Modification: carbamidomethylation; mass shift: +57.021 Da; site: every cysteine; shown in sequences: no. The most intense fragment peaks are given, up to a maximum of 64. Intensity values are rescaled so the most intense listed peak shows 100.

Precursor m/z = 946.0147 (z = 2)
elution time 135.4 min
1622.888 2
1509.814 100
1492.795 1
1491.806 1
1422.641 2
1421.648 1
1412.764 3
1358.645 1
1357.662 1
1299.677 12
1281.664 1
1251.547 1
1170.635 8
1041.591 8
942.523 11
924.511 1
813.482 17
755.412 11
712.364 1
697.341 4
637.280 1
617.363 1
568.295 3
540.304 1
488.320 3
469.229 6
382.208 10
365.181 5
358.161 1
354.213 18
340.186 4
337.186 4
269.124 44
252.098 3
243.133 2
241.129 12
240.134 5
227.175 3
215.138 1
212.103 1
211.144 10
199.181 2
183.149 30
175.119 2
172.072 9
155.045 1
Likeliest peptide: GNPIPIEEVEPVESILR - 99%
Elemental formula: C84H139N21O28
Calculated monoisotopic mass: 1890.0098 Da
Cleavages seen: 12 of 16
Taxon: Aquifex aeolicus
Precursor neutral mass: 1890.015 Da
Peak annotations: 175.119 = y1 +R, 488.320 = y4 +SIL, 617.363 = y5 +E, 813.482 = y7 +PV, 942.523 = y8 +E, 1041.591 = y9 +V, 1170.635 = y10 +E, 1299.677 = y11 +E, 1412.764 = y12 +I, 1509.814 = y13 +P, 755.412 = y13^2+, 1622.888 = y14 +I, 172.072 = b2 +GN, 269.124 = b3 +P, 382.208 = b4 +I, 924.511 = y8-H2O, 1281.664 = y11-H2O, 1491.806 = y13-H2O, 1492.795 = y13-NH3, 155.045 = b2-NH3, 252.098 = b3-NH3, 365.181 = b4-NH3, 241.129 = a3, 354.213 = a4, 183.149 = PI-CO internal, 199.181 = IL-CO internal, 211.144 = PI internal, 212.103 = NP internal, 215.138 = IE-CO internal, 227.175 = IL internal, 243.133 = IE internal, 340.186 = PIE internal, 358.161 = EEV internal, 469.229 = PIEE internal, 568.295 = PIEEV internal, 697.341 = PIEEVE internal

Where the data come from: Sample from Aquifex aeolicus. Shotgun proteomic profiling of the chemolithoautotrophic hyperthermophile Aquifex aeolicus grown on hydrogen, thiosulfate and CO2, to check which carbon fixation enzymes (reverse TCA cycle, putative Wood-Ljungdahl-like pathway) are produced. These two runs are duplicate total-protein extracts prepared with the S-Trap method; there is no experimental contrast. Sample conditions: strain: VF5; material: cells; medium: SME mineral medium with thiosulfate under H2/CO2; time: late exponential phase; extract: total protein extract (5% SDS), S-Trap digestion. The peptides come from proteins digested with trypsin. The fragmentation method was HCD, and the measurements were made on Q Exactive.